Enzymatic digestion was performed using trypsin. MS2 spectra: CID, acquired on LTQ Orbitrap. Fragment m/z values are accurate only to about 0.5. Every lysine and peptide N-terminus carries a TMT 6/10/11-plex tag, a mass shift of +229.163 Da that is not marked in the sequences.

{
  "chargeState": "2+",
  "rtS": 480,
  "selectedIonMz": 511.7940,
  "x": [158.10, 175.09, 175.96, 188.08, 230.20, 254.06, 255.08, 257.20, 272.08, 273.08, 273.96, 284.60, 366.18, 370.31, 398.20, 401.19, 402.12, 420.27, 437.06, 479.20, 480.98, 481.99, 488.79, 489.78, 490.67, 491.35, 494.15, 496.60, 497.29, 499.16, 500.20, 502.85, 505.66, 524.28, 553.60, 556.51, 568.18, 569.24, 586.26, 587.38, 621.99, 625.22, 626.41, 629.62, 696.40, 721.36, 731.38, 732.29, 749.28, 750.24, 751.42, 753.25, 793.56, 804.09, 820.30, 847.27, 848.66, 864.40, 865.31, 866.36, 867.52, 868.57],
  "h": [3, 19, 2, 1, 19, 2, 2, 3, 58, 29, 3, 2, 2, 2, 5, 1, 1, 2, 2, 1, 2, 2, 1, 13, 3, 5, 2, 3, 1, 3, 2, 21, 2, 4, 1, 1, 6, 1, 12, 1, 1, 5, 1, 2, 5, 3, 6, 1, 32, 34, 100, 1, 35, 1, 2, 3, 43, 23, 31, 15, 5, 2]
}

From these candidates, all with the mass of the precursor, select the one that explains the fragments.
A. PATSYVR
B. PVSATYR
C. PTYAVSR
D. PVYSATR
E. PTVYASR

A (PATSYVR).

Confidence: confident, 99%
Ion assignments: 848.66 b6; 749.28 b5; 502.85 precursor-H2O++; 175.09 y1; 586.26 b4; 731.38 b5-H2O; 568.18 b4-H2O; 398.20 b2; 625.22 y5; 696.40 y6; 524.28 y4; 257.20 y2-NH3; 721.36 a5; 499.16 b3; 158.10 y1-NH3; 626.41 y5 M+1; 587.38 b4 M+1; 569.24 b4-H2O M+1; 732.29 b5-H2O M+1